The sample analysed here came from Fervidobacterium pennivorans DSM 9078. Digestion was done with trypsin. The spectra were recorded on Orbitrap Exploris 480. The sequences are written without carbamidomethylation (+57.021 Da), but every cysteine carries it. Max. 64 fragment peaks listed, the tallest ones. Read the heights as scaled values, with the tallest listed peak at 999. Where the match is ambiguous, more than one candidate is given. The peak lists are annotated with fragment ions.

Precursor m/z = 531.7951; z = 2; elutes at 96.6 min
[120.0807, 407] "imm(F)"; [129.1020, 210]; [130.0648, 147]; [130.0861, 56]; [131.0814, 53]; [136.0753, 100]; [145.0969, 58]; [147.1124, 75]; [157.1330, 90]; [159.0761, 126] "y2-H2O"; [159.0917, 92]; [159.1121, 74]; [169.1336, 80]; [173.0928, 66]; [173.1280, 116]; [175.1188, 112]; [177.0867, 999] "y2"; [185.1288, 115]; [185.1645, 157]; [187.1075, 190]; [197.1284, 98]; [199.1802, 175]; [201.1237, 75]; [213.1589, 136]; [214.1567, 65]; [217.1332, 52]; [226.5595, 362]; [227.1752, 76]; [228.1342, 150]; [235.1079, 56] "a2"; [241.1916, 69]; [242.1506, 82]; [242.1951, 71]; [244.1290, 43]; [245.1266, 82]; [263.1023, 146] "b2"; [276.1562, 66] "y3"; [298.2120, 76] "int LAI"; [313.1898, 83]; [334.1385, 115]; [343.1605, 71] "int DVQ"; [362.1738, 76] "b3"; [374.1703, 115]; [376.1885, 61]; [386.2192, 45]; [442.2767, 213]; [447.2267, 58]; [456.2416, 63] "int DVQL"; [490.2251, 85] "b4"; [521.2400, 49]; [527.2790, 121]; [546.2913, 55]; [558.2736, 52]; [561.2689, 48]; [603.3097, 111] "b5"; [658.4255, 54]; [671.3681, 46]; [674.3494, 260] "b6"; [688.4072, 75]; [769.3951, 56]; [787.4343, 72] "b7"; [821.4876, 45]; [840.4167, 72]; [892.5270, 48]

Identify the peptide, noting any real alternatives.
FDVQLAIVSA
How sure: very high, 99%